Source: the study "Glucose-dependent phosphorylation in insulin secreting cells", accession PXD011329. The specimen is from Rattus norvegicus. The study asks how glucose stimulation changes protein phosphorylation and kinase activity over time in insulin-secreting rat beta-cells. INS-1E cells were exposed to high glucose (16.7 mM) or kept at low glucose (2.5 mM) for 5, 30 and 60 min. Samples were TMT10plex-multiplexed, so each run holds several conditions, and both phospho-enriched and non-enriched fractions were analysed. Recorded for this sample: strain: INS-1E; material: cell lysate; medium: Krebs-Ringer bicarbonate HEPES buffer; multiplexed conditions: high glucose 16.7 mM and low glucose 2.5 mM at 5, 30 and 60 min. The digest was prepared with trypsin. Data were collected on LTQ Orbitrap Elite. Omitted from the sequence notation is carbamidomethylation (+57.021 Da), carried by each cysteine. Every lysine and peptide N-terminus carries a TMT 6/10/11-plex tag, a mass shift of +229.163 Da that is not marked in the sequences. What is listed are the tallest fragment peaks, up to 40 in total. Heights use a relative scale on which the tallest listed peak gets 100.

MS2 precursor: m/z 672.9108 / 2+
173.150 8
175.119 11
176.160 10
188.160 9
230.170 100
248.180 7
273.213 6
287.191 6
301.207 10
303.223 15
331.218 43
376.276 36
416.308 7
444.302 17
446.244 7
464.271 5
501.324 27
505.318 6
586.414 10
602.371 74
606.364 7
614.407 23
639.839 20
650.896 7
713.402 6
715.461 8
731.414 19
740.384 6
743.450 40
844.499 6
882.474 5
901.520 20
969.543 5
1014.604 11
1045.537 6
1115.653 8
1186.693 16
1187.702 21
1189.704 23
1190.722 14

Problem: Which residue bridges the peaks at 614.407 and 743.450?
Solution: Observed difference: 129.043. Matching residue: glutamate (E). Residue mass: 129.043.

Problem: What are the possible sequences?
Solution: TLGIEPEK
P(correct): 99%

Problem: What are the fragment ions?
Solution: 230.17 [whole tag] | 602.37 [y3] | 331.22 [b1] | 743.45 [b5] | 376.28 [y1] | 501.32 [b3] | 614.41 [b4] | 901.52 [y6] | 731.41 [y4] | 444.30 [b2] | 303.22 [a1] | 1014.60 [y7] | 586.41 [a4] | 416.31 [a2] | 505.32 [y2] | 844.50 [y5] | 713.40 [y4-H2O] | 969.54 [b7]

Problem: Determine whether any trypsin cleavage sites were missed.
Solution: None.

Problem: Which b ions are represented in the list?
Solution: b1, b2, b3, b4, b5 and b7.